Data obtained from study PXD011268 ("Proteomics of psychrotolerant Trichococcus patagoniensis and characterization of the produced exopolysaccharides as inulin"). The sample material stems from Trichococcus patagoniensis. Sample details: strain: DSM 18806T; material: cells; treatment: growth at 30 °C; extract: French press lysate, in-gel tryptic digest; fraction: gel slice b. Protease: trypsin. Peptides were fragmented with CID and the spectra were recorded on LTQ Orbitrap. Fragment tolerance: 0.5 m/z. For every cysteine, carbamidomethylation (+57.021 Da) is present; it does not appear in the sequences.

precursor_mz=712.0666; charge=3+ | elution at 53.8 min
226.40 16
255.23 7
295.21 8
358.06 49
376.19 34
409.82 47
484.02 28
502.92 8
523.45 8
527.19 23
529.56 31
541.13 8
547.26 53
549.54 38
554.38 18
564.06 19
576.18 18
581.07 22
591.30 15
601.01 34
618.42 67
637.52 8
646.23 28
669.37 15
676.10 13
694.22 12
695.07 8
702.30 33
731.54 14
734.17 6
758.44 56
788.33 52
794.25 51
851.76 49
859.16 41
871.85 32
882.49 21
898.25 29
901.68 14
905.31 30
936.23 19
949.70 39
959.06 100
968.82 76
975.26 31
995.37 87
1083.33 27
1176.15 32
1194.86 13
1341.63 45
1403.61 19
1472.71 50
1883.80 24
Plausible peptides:
1. LIIDSPKDFFVAGLADTLAK - highly likely, 90%
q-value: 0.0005
Protein match: Putative oxidoreductase (C8U37_105106, A0A2T5IN10)
Protein positions: 160-179
Measured neutral mass: 2133.178 Da
Interpreted peaks: {"547.26": "y5+", "618.42": "y6+", "702.30": "b13++", "731.54": "y7+", "788.33": "y8+", "794.25": "b15++", "851.76": "b16++", "859.16": "y9+", "882.49": "b8+", "898.25": "y17++", "959.06": "b18++", "1403.61": "b13+"}